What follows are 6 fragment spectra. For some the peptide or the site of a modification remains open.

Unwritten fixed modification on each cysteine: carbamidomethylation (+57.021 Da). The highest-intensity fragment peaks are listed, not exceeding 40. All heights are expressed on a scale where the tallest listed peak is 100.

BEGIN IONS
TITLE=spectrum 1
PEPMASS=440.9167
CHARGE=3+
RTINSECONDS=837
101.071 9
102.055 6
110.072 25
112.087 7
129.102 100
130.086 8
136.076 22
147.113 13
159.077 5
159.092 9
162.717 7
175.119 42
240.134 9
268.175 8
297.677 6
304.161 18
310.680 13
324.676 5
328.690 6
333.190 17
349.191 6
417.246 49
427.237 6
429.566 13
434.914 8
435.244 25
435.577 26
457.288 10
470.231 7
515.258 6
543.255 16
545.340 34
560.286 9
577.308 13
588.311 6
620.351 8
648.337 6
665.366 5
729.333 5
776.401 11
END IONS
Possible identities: {"KRYEAQKLER": "99%"}
Labelled peaks: {"imm. Q": 101.071, "imm. E": 102.055, "imm. R-NH3": 112.087, "imm. Y": 136.076, "y(1)": 175.119, "b(2)-NH3": 268.175, "y(2)": 304.161, "b(5) 2+": 324.676, "y(5)-NH3 2+": 328.690, "y(3)": 417.246, "precursor-H2O 3+": 434.914, "precursor-NH3 3+": 435.244, "precursor-NH3 3+ M+1": 435.577, "y(4)": 545.340, "b(4)-NH3": 560.286, "b(4)": 577.308, "y(9)-NH3 2+": 588.311, "a(5)": 620.351, "b(5)": 648.337, "b(6)": 776.401}

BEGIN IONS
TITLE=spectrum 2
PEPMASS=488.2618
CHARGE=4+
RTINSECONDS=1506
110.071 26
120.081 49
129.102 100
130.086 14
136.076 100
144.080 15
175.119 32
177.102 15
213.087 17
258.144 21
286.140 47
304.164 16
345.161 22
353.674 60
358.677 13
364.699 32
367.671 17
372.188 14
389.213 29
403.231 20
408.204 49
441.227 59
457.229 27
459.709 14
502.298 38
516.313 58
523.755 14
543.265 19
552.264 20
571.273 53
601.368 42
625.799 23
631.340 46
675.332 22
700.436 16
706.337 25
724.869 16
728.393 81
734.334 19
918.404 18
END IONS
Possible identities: {"RKVCGDSDKGFVVINQK": "99%"}
Labelled peaks: {"imm. F": 120.081, "y(1)-H2O": 129.102, "y(1)-NH3": 130.086, "y(2)-NH3": 258.144, "int. GFV": 304.164, "b(6) 2+": 358.677, "y(3)-NH3": 372.188, "y(3)": 389.213, "int. GFVV": 403.231, "b(8) 2+": 459.709, "y(4)": 502.298, "b(9) 2+": 523.755, "b(10)-H2O 2+": 543.265, "b(10) 2+": 552.264, "y(5)": 601.368, "b(11) 2+": 625.799, "b(12) 2+": 675.332, "y(6)": 700.436, "b(13) 2+": 724.869, "b(8)": 918.404}

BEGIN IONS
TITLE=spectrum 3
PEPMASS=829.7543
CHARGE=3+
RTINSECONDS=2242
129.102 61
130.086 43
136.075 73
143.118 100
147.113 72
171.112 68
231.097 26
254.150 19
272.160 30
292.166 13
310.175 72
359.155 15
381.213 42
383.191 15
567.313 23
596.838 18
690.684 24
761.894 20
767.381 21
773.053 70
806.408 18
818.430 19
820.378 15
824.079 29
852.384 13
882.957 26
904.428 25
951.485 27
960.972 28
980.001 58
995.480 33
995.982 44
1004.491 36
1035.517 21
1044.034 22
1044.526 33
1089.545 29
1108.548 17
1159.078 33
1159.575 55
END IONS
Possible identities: {"AVTEQGHELSNEERNLLSVAYK": "99%"}
Labelled peaks: {"y(1)-H2O": 129.102, "y(1)-NH3": 130.086, "imm. Y": 136.075, "a(2)": 143.118, "y(1)": 147.113, "b(2)": 171.112, "int. TE": 231.097, "b(3)-H2O": 254.150, "b(3)": 272.160, "y(2)-H2O": 292.166, "y(2)": 310.175, "int. TEQ": 359.155, "y(3)": 381.213, "b(4)-H2O": 383.191, "y(5)": 567.313, "y(10) 2+": 596.838, "y(13) 2+": 761.894, "y(20) 3+": 773.053, "y(14) 2+": 818.430, "precursor-NH3 3+": 824.079, "b(8)": 852.384, "y(15) 2+": 882.957, "b(16) 2+": 904.428, "y(16) 2+": 951.485, "b(17) 2+": 960.972, "y(17) 2+": 980.001, "b(18)-H2O 2+": 995.480, "b(18)-NH3 2+": 995.982, "b(18) 2+": 1004.491, "y(18)-NH3 2+": 1035.517, "y(18) 2+": 1044.034, "y(18) 2+ M+1": 1044.526, "b(20) 2+": 1089.545, "y(19) 2+": 1108.548, "y(20) 2+": 1159.078, "y(20) 2+ M+1": 1159.575}

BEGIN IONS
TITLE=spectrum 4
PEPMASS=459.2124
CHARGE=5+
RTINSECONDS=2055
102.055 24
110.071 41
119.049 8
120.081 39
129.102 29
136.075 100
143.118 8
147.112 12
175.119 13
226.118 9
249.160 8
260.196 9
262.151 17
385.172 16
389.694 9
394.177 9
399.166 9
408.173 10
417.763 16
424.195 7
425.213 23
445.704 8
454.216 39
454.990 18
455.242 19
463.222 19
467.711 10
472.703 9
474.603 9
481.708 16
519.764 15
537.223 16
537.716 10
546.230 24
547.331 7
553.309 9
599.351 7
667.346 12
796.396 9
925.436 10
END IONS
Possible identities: {"EDHGRGYFEYIEENKYSR": "99%"}
Labelled peaks: {"a(1)": 102.055, "imm. H": 110.071, "imm. F": 120.081, "imm. Y": 136.075, "y(1)": 175.119, "y(2)": 262.151, "y(6)-H2O 2+": 389.694, "b(7)-H2O 2+": 399.166, "b(7) 2+": 408.173, "y(3)": 425.213, "y(7)-H2O 2+": 454.216, "y(7) 2+": 463.222, "b(8)-H2O 2+": 472.703, "b(8) 2+": 481.708, "y(8) 2+": 519.764, "b(9)-H2O 2+": 537.223, "b(9)-NH3 2+": 537.716, "b(9) 2+": 546.230, "y(4)": 553.309, "y(5)": 667.346, "y(6)": 796.396, "y(7)": 925.436}

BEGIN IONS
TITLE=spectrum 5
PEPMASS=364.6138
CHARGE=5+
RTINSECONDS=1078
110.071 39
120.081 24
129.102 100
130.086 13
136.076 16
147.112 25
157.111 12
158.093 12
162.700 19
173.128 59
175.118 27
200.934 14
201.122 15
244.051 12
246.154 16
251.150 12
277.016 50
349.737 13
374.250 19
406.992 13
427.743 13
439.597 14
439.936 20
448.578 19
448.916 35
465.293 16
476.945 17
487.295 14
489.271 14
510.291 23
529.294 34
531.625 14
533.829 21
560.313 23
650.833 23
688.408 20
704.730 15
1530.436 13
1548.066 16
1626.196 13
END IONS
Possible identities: {"ILM[Oxidation]EHIHKLKADKAR": "99%"}
Labelled peaks: {"imm. H": 110.071, "y(1)-NH3": 158.093, "y(1)": 175.118, "y(2)": 246.154, "y(3)": 374.250, "y(11) 3+": 439.597, "y(11) 3+ M+1": 439.936, "y(8) 2+": 465.293, "y(4)": 489.271, "y(13) 3+": 531.625, "y(9) 2+": 533.829, "y(5)": 560.313, "y(6)": 688.408}

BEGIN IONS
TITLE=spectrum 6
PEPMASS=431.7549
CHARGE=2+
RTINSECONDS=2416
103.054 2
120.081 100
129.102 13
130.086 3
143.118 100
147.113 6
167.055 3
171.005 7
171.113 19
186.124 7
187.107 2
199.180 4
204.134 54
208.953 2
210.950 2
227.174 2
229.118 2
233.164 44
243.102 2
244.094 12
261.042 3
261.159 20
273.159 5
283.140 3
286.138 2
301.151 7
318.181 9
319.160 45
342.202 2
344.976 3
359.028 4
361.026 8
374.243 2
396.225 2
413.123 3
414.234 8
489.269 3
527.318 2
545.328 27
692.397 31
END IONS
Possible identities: {"GLFIIDGK": "80%"}
Labelled peaks: {"imm. F": 120.081, "y(1)-H2O": 129.102, "y(1)-NH3": 130.086, "a(2)": 143.118, "y(1)": 147.113, "b(2)": 171.113, "y(2)-H2O": 186.124, "y(2)-NH3": 187.107, "int. II-CO": 199.180, "y(2)": 204.134, "int. II": 227.174, "int. ID": 229.118, "int. LF-CO": 233.164, "int. LF": 261.159, "int. IDG": 286.138, "y(3)-H2O": 301.151, "b(3)": 318.181, "y(3)": 319.160, "int. IID": 342.202, "int. LFI": 374.243, "y(4)-H2O": 414.234, "int. FIID": 489.269, "y(5)-H2O": 527.318, "y(5)": 545.328, "y(6)": 692.397}

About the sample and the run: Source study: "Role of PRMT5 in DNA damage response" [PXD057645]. Organism of origin: Homo sapiens. The study examines PRMT5, a symmetric arginine dimethyltransferase, and its interacting nuclear and mitochondrial proteins in human cells, and evaluates arginine methylation of these partners. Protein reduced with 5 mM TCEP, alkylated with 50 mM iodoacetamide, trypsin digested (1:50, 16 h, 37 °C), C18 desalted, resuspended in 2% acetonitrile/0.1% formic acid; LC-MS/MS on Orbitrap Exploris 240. The sample: treatment: untreated. Proteins were cut into peptides with trypsin. For these measurements the instrument was Orbitrap Exploris 240 and fragmentation was done by HCD.